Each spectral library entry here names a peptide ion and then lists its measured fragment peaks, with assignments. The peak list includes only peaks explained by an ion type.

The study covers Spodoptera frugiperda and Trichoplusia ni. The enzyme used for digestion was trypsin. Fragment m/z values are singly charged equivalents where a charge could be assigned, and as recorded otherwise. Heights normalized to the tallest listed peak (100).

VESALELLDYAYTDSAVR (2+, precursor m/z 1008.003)
```
136.075	1.4 = Imm-Y,
175.119	11.6 = y1,
201.123	4.3 = a2,
229.119	12.6 = b2,
243.134	9.3 = internal LE,
270.108	3.3 = internal ESA-H2O,
272.162	3.3 = internal SAL,
288.120	7.0 = internal ESA,
298.140	8.6 = b3-H2O,
314.173	2.0 = internal ALE,
316.150	10.3 = b3,
356.216	2.8 = internal LEL,
369.178	11.3 = b4-H2O,
387.187	3.1 = b4,
401.202	16.1 = internal ESAL,
432.258	23.7 = y4,
472.281	3.1 = a5,
482.260	3.0 = b5-H2O,
500.272	4.1 = b5,
547.287	7.3 = y5,
611.303	2.6 = b6-H2O,
629.315	6.9 = b6,
648.334	14.0 = y6,
742.393	3.2 = b7,
811.395	24.3 = y7,
882.435	36.0 = y8,
1045.495	53.3 = y9,
1160.524	100.0 = y10,
1273.605	92.9 = y11,
1386.695	55.7 = y12,
1497.734	4.1 = y13-H2O,
1515.737	64.2 = y13,
1628.827	14.7 = y14,
1786.894	4.2 = y16
```
P(correct): 0.99

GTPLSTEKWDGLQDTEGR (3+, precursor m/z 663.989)
```
131.082	5.5 = a2,
159.076	3.1 = b2,
159.090	4.4 = Imm-W,
183.150	43.4 = internal PL-CO,
211.144	18.4 = internal PL,
228.134	4.5 = a3,
232.140	5.5 = y2,
238.119	7.8 = b3-H2O,
244.093	4.0 = internal QD,
298.176	5.2 = internal PLS,
462.234	17.3 = y4,
577.259	29.8 = y5,
652.821	14.5 = y11^2,
705.315	36.8 = y6,
717.339	4.2 = y12^2,
802.873	7.9 = y14-NH3^2,
859.412	8.6 = y15-NH3^2,
875.417	50.8 = y8,
990.441	33.0 = y9,
1176.531	28.1 = y10,
1621.750	100.0 = y14,
1734.828	34.5 = y15,
1831.881	35.6 = y16
```
P(correct): 0.99

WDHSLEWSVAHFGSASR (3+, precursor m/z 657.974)
```
120.081	9.3 = Imm-F,
159.092	43.3 = Imm-W,
175.119	17.7 = y1,
253.094	11.4 = internal DH,
381.192	61.6 = y7^2,
477.246	64.3 = y5,
624.312	100.0 = y6,
652.305	45.5 = parent-NH3^3,
761.372	87.2 = y7,
832.421	64.5 = y8,
1018.518	16.6 = y10,
1533.769	48.5 = y14,
1670.820	98.9 = y15
```
P(correct): 0.99